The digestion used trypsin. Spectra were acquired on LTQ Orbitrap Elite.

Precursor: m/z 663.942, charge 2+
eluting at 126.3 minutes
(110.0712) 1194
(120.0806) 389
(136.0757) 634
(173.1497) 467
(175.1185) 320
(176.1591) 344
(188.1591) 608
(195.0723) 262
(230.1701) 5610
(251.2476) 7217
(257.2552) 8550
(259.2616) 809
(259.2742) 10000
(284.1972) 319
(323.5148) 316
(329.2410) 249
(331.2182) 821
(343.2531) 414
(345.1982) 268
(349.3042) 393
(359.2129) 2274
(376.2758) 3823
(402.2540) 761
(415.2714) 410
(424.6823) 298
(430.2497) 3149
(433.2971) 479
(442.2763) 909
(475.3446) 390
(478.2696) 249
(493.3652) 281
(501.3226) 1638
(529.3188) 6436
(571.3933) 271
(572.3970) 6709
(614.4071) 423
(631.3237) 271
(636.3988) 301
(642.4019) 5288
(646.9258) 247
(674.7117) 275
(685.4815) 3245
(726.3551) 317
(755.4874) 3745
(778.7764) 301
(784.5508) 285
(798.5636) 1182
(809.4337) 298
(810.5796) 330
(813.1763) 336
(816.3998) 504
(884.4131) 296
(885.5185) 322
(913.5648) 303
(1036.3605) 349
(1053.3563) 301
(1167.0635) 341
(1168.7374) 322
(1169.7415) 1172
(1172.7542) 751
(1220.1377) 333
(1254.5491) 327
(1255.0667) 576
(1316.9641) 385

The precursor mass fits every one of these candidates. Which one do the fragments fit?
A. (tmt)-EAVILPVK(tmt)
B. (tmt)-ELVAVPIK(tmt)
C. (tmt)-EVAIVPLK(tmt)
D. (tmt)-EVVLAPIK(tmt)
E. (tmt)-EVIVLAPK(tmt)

Pick A, (tmt)-EAVILPVK(tmt). Match counts for b and y ions: 10 for A, 4 for B, 6 for C, 2 for D and 2 for E.

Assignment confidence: 0.99
Peaks accounted for: y3 at 572.3970, b3 at 529.3188, tag ion at 230.1701, b4 at 642.4019, y1 at 376.2758, b5 at 755.4874, y4 at 685.4815, b2 at 430.2497, b1 at 359.2129, a3 at 501.3226, y5 at 798.5636, a1 at 331.2182, a2 at 402.2540, a4 at 614.4071, y2 at 475.3446, AVI internal at 284.1972